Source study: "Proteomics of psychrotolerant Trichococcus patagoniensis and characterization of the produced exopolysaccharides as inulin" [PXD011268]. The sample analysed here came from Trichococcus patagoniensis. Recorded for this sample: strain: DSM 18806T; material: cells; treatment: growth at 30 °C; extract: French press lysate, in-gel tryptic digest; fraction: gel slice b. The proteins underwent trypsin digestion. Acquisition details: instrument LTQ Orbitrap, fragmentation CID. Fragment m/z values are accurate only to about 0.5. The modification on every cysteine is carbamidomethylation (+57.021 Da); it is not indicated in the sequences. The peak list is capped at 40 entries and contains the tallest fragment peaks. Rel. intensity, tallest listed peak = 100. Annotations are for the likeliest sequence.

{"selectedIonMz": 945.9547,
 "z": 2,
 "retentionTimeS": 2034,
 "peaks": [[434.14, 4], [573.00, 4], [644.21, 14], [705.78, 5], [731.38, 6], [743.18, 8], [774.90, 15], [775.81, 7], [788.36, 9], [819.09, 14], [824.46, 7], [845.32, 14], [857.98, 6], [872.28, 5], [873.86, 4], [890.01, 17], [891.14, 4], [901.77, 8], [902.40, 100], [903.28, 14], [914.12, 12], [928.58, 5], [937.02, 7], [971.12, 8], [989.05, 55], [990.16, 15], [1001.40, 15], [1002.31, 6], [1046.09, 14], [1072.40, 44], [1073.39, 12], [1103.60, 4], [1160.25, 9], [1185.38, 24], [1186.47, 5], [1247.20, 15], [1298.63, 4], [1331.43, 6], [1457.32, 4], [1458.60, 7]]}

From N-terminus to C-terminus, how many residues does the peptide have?
Residues: 19.

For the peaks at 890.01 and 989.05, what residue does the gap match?
Taking the difference yields 99.04, in agreement with valine (V), residue mass 99.07.

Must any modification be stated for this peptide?
None to report.

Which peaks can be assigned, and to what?
434.14: y4, 644.21: y6, 731.38: y7, 788.36: y8, 845.32: y9, 902.40: y10, 1001.40: y11, 1072.40: y12, 1185.38: y13, 1298.63: y14, 1458.60: y15, 819.09: b7, 890.01: b8, 989.05: b9, 1046.09: b10, 1160.25: b12, 1247.20: b13, 1457.32: b15, 872.28: b8-H2O, 971.12: b9-H2O, 891.14: b8 M+1, 903.28: y10 M+1, 990.16: b9 M+1, 1002.31: y11 M+1, 1073.39: y12 M+1, 1186.47: y13 M+1

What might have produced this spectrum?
{"MDADCIIAVGGGSPIDTAK": "99%"}

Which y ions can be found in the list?
y4, y6, y7, y8, y9, y10, y11, y12, y13, y14 and y15.

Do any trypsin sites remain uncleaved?
None present.

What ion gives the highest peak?
m/z 902.40 corresponds to y10, i.e. the last 10 residues (GGGSPIDTAK), charge 1+.